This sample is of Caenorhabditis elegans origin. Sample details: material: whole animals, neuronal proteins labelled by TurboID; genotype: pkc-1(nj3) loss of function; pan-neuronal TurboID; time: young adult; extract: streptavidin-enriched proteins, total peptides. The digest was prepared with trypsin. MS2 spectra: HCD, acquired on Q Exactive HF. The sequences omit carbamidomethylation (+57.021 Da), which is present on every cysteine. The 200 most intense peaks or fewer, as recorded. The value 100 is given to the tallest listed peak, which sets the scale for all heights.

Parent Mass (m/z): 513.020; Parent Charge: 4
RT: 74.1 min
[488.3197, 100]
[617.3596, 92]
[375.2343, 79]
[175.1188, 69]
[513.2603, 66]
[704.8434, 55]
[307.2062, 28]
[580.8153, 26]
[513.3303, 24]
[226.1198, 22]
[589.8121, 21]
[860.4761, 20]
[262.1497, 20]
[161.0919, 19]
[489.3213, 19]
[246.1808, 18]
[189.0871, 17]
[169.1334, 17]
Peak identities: a2 at 161.0919 | y1 at 175.1188 | b2 at 189.0871 | y2 at 262.1497 | y3 at 375.2343 | y4 at 488.3197 | y4 iso1 at 489.3213 | y10(2+) at 589.8121 | y5 at 617.3596 | y12(2+) at 704.8434 | y7 at 860.4761
Call: STKKPVDDGNFDKEIISR
Confidence in the match: 0.99
Next best: none close
Modifications: none
Chemical formula: C88H145N25O31
Theoretical neutral mass: 2048.0538 Da
Bond coverage: 9 of 17
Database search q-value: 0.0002
Protein: 26S proteasome non-ATPase regulatory subunit 6 (rpn-7, Q20585)
Stretches of unproven order: S1-T2, K3-V6, G9-F11, D12-K13